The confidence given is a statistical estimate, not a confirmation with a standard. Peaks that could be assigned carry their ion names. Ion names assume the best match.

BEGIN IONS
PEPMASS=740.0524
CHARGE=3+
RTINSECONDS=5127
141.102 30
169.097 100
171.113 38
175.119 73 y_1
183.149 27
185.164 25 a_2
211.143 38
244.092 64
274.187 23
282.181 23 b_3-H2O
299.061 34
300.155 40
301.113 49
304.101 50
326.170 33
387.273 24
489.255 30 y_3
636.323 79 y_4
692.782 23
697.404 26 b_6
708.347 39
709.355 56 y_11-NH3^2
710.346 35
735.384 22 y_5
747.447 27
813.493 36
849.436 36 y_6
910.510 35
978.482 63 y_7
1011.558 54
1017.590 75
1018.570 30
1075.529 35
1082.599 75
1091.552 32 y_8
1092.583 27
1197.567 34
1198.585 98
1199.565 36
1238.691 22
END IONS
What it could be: {"VLSHFLSSQQLENVFWQR": 0.90}
Molecular formula: C102H152N28O28
Calculated monoisotopic mass: 2217.1331 Da
Precursor mass error: +1.0 ppm
Explained intensity: 27%
Bond coverage: 8 of 17
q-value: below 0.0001
Protein match: LLGL scribble cell polarity complex component 2 (LLGL2, A0AAA9SWS7)
Residues: 310-327
Organism: Bos taurus
Observed mass: 2217.135 Da

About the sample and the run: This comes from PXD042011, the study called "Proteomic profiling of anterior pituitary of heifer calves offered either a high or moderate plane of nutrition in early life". Sampled organism(s): Bos taurus. Recorded for this sample: material: anterior pituitary; time: 21 weeks of age. The peptides result from digestion with trypsin. Which instrument and fragmentation? Q Exactive HF and HCD.